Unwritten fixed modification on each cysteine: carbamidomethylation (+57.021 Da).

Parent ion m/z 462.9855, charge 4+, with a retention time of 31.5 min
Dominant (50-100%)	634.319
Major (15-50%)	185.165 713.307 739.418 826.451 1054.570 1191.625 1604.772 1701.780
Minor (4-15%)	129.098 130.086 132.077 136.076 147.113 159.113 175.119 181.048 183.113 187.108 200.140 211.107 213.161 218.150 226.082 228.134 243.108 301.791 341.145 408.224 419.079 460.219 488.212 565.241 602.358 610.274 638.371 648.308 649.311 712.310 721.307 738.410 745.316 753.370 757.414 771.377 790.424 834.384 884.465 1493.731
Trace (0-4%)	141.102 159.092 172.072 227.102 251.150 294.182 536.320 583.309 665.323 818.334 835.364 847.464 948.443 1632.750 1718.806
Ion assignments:
130.09	y1-NH3
147.11	y1
172.07	int. GN
200.14	a2
211.11	b2-NH3
227.10	int. PE
228.13	b2
243.11	int. NQ
251.15	int. LH
294.18	y2
341.15	int. PEN
408.22	y3
488.21	int. PENF
634.32	y5
753.37	y6-H2O
771.38	y6
884.47	y7
948.44	b9-NH3
1054.57	y9
1191.63	y10
1493.73	y13
1604.77	y14-NH3
1718.81	y15-NH3
Putative IDs:
- INQGNMHGILHPENFK (prob. 99%)
Calculated monoisotopic mass: 1847.9101 Da
Error: +1.5 ppm
Matched intensity: 48%
Species: Sordaria macrospora
Precursor neutral mass: 1847.913 Da

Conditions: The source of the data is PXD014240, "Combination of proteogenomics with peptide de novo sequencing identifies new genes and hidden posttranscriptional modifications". Species: Sordaria macrospora. Experimental condition: strain: R19027 (wild type); genotype: wild type; genome: PRJNA391581; material: mycelium; time: 7 days; medium: BMM liquid medium; method: trypsin digestion, pH 8. Digestion: trypsin.